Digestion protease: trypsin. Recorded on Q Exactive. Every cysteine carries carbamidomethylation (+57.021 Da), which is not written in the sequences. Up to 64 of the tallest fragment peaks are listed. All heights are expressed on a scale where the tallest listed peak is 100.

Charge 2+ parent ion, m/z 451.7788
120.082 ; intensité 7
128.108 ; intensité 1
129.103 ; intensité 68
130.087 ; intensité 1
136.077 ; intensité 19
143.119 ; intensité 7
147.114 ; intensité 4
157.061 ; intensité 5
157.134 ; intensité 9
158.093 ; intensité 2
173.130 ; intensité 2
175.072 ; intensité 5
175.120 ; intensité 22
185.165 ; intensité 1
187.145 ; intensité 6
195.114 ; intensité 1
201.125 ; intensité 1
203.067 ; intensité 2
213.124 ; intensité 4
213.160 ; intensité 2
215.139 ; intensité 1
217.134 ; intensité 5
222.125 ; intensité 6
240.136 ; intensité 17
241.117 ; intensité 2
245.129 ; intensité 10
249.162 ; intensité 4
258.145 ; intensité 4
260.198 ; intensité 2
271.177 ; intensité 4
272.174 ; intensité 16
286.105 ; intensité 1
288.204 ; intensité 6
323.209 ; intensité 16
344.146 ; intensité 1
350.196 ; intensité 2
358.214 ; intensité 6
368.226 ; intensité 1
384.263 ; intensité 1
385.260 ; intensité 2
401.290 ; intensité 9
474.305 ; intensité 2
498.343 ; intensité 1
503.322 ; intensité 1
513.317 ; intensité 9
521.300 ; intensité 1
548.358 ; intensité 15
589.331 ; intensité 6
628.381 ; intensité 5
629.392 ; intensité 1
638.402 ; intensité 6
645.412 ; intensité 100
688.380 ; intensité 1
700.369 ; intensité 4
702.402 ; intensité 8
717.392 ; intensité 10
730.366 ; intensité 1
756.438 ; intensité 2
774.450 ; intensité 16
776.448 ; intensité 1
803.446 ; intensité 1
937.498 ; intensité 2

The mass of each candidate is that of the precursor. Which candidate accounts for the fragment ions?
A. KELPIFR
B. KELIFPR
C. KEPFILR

Pick C, KEPFILR. Looking at matched b and y ions, we get 5 for A, 6 for B and 8 for C.

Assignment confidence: secure
Explained peaks:
175.12: y1
288.20: y2
401.29: y3
548.36: y4
645.41: y5
323.21: y5++
774.45: y6
258.15: b2
158.09: y1-NH3
271.18: y2-NH3
384.26: y3-NH3
628.38: y5-NH3
756.44: y6-H2O
240.14: b2-H2O
241.12: b2-NH3
217.13: internal-PF-CO
245.13: internal-PF
358.21: internal-PFI
120.08: imm F